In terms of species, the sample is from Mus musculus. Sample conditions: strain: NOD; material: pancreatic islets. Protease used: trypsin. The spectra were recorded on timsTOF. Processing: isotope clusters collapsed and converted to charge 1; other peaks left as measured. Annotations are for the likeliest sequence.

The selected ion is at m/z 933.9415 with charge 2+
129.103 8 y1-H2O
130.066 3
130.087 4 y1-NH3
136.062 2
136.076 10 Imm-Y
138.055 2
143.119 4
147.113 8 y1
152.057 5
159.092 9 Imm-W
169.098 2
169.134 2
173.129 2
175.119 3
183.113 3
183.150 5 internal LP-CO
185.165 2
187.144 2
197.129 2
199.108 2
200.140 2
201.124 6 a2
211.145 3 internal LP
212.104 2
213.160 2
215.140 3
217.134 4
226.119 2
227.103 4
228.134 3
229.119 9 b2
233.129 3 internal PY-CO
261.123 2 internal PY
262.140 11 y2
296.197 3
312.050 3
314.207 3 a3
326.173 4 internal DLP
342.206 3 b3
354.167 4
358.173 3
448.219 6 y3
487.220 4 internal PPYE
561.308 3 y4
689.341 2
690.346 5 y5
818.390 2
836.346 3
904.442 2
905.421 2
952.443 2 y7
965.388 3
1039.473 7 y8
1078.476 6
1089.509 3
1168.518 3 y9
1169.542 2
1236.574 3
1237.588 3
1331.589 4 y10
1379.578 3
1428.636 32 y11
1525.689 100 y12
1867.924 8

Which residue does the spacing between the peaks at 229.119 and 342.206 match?
Observed 113.087, residue mass 113.084, matched to leucine or isoleucine (L/I).

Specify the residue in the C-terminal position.
Lysine, i.e. K.

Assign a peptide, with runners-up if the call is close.
LDLPPYESFDELWDK
Probability: 0.99

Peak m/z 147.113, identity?
The peak at m/z 147.113 is assigned to y1, which represents the last residue (K), charge 1+.

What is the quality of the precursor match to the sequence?
Error -2.1 ppm vs. calculated m/z 933.9434.

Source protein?
E3 ubiquitin-protein ligase NEDD4 (Nedd4, P46935), residues 858 to 872.

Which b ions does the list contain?
b2 and b3.